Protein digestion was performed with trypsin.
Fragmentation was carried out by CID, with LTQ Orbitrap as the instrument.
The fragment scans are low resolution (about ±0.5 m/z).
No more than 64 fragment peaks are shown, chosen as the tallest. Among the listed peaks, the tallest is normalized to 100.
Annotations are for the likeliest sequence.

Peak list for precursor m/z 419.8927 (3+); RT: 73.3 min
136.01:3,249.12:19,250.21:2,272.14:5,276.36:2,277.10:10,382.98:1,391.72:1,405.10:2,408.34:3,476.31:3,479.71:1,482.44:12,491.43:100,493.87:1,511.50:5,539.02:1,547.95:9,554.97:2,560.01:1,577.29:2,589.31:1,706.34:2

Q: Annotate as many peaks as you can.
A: y2 +PR at 272.14, y4 +GF at 476.31, y5 +T at 577.29, y6 +E at 706.34, y8++ +FK at 491.43, y9++ +L at 547.95, b2 +YL at 277.10, y8-H2O++ at 482.44, a2 at 249.12

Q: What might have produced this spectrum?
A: {"YLFKETGFPR": "almost certain, 99%"}